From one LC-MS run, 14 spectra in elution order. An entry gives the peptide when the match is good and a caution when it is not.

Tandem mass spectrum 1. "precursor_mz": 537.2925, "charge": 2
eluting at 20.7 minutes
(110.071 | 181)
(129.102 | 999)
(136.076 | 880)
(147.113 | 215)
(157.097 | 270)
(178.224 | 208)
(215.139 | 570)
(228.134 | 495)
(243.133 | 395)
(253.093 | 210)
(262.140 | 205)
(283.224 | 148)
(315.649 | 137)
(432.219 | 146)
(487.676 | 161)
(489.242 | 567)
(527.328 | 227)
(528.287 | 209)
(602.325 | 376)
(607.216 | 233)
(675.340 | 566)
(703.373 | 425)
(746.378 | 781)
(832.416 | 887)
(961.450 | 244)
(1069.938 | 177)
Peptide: no peptide assigned
Seems to contain ions of: IEETLGDAAR, charge 2, m/z 537.77; its peaks: b2 243.133, y4 432.219, y5 489.242, y6 602.325, y7 703.373, y8 832.416

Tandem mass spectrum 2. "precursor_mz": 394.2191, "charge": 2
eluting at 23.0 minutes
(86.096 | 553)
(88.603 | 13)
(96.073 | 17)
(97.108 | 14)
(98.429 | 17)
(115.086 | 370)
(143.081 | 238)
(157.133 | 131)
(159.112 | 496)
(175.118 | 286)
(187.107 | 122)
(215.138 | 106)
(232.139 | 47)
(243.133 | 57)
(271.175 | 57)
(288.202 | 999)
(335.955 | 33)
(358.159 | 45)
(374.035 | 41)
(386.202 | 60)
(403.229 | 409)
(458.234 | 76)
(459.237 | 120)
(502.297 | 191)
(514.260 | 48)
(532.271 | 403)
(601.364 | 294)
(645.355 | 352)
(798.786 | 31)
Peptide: AALEDLR
ID confidence: 90%
Peak annotations:
- y2, 288.202
- immonium L/I, 86.096
- y3, 403.229
- y4, 532.271
- a2, 115.086
- y5, 645.355
- y1, 175.118
- b2, 143.081
- internal-LE-CO, 215.138
- y3-NH3, 386.202
- y2-NH3, 271.175
- internal-LE, 243.133
- y4-H2O, 514.260
- internal-LED, 358.159

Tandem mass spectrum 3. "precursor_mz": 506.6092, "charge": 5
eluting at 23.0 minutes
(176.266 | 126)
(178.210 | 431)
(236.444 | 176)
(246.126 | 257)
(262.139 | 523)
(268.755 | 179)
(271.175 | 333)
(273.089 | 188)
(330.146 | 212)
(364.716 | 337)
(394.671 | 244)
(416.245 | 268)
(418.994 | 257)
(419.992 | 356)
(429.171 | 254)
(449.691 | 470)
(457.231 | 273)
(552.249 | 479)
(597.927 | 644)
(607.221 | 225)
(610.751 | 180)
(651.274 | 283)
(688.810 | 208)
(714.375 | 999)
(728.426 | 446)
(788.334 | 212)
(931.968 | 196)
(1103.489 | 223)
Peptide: unassigned

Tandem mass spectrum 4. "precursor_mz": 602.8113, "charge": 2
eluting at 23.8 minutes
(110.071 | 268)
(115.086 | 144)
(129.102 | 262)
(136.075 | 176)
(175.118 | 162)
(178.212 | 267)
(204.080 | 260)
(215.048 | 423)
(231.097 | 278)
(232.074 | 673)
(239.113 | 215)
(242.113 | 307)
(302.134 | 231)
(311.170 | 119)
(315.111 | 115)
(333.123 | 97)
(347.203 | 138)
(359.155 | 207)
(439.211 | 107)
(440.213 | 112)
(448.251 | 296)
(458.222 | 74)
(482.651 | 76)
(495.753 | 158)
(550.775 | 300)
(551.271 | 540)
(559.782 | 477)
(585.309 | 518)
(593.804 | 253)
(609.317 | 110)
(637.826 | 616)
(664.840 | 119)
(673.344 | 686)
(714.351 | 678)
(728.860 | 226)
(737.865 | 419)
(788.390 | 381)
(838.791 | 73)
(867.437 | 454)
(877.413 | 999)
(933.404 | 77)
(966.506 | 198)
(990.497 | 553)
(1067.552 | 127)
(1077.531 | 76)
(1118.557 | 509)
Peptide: HTVPYIMSTR
ID confidence: 80%
Peak annotations:
- y7, 867.437
- immonium H, 110.071
- p-H2O 2+, 593.804
- b2, 239.113
- y8, 966.506
- immonium Y, 136.075
- y1, 175.118
- y9, 1067.552
Probably mixed in: AC[+57.0215]TEAGVQIYEHTTAR, charge 3, m/z 602.95; its peaks: b2 232.074, b3 333.123, y3 347.203, y4 448.251, y5 585.309, y6 714.351, y7 877.413, y8 990.497, y9 1118.557

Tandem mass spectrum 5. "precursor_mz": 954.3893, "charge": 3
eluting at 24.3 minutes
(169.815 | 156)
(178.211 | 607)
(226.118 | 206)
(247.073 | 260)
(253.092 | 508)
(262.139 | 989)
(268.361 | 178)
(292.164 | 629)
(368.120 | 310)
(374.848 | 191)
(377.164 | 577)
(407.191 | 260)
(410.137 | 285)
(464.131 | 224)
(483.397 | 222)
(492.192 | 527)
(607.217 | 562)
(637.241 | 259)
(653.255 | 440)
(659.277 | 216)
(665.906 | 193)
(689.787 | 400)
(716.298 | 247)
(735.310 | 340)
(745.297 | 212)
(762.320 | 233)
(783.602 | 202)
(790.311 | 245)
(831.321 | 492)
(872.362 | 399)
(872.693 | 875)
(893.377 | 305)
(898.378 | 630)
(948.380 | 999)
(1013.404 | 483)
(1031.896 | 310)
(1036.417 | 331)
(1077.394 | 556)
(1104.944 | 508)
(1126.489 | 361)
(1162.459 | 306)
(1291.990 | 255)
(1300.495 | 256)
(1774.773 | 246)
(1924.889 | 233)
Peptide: no confident match

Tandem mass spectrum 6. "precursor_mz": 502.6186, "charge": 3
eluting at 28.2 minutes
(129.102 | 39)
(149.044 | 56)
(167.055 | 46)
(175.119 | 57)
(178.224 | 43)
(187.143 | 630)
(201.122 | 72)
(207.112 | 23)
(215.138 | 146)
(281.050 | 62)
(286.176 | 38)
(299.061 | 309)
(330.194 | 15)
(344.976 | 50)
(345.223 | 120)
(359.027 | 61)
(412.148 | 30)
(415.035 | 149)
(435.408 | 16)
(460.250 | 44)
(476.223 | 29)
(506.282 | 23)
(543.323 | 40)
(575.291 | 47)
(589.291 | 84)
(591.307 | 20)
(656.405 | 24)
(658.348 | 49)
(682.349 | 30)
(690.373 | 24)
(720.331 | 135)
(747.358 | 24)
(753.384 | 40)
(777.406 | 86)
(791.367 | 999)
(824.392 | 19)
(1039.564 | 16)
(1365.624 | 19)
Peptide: LRPAEDAPITGPLR
ID confidence: 90%
Peak annotations:
- y1, 175.119
- b7, 753.384
- y5, 543.323
- b6, 682.349
- y6, 656.405

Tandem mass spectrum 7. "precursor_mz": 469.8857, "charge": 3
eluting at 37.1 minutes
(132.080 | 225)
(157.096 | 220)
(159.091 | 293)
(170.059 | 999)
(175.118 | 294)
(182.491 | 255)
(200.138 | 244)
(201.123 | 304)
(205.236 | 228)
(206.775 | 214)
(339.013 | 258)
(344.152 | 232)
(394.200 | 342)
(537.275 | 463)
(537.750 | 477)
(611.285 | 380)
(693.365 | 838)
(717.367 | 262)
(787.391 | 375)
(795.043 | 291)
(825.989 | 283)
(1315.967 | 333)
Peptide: WFDEHGVNFTR
ID confidence: 95%
Peak annotations:
- y6, 693.365
- y9 2+, 537.750
- y4, 537.275
- y10 2+, 611.285
- y1, 175.118
- immonium W, 159.091

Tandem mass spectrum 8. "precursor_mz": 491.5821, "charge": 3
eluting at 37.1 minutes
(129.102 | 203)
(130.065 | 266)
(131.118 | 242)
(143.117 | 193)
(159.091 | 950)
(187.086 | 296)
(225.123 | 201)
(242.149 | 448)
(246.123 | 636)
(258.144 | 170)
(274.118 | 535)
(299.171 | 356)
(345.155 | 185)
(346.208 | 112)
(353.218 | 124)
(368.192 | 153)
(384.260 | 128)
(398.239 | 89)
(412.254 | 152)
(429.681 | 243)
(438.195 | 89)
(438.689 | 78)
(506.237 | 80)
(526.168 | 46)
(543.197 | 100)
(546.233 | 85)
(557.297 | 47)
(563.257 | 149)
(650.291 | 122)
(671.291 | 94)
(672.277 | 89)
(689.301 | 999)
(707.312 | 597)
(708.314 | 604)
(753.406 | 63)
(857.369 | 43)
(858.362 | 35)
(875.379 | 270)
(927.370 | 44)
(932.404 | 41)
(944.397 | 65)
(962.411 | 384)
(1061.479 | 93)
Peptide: none found

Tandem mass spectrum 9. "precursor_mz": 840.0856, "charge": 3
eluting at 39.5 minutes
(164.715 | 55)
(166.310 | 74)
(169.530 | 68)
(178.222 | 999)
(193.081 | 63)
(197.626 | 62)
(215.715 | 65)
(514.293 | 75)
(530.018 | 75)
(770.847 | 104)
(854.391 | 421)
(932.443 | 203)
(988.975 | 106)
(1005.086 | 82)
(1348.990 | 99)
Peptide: LGGSAGVLGVPADDETYDGDVVRQK
ID confidence: 60%
Peak annotations:
- y15 2+, 854.391
- y17 2+, 932.443
- y18 2+, 988.975

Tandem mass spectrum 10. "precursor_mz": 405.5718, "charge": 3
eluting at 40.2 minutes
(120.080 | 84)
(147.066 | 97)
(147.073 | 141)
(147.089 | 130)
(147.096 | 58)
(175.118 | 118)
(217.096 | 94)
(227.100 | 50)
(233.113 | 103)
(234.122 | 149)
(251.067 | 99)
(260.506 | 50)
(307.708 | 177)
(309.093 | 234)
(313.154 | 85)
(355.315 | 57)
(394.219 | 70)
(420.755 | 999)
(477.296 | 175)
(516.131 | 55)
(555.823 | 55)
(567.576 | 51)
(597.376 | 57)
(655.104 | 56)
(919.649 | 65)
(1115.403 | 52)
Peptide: NFLPELGLRR
ID confidence: 85%
Peak annotations:
- y7 2+, 420.755
- y5 2+, 307.708
- y8 2+, 477.296
- a2, 234.122
- y1, 175.118
- immonium F, 120.080
- y5-NH3, 597.376

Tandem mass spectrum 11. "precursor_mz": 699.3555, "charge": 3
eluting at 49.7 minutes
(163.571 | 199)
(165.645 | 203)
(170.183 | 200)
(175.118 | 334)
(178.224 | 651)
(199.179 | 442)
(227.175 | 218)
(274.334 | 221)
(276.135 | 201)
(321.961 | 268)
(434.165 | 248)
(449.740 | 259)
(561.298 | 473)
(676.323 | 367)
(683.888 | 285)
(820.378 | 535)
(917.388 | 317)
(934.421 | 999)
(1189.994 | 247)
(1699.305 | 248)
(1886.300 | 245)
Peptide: LIASTTVTEFVNGSDADTVR
ID confidence: 90%
Peak annotations:
- y9, 934.421
- y8, 820.378
- y5, 561.298
- a2, 199.179
- y6, 676.323
- y1, 175.118
- y9-NH3, 917.388
- b2, 227.175

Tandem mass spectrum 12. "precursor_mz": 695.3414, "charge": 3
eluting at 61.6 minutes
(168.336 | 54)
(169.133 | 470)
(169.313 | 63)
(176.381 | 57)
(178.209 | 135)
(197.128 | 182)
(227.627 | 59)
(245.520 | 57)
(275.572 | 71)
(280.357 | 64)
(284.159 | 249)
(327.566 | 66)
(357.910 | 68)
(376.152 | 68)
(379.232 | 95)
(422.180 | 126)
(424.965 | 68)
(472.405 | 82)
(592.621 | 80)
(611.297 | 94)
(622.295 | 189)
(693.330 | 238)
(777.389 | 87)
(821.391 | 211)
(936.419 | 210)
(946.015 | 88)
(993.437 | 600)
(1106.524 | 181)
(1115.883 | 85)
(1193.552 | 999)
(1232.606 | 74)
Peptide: unidentified

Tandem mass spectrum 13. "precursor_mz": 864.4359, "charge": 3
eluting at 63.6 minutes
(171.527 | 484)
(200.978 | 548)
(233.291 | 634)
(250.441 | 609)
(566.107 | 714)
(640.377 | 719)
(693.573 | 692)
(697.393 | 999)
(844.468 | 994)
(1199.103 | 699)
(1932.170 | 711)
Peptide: VDGLGHADIDDPVC[+57.0215]ALVFGPSAPLR
ID confidence: 60%
Peak annotations:
- y7, 697.393
- y8, 844.468
- y6, 640.377

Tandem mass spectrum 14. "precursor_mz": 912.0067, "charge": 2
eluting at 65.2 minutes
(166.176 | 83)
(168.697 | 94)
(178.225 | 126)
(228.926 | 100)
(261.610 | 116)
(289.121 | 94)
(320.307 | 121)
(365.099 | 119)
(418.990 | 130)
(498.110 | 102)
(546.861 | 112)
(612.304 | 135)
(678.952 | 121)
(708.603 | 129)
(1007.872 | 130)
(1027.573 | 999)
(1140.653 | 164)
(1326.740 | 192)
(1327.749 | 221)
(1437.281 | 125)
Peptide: TGAGPIWIPDESIVVIR
ID confidence: 60%
Peak annotations:
- y9, 1027.573
- y11 iso1, 1327.749
- y11, 1326.740
- y10, 1140.653

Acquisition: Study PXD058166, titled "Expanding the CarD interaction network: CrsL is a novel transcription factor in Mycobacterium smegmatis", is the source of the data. This sample is of Mycolicibacterium smegmatis origin. The sample: material: cells; genotype: wild type (untagged); time: stationary phase (24 h); medium: Middlebrook 7H9 with 0.2% glycerol and 0.05% Tween 80; extract: anti-FLAG immunoprecipitation eluate. Proteolytic enzyme: trypsin. Acquired on Orbitrap Fusion Lumos with HCD.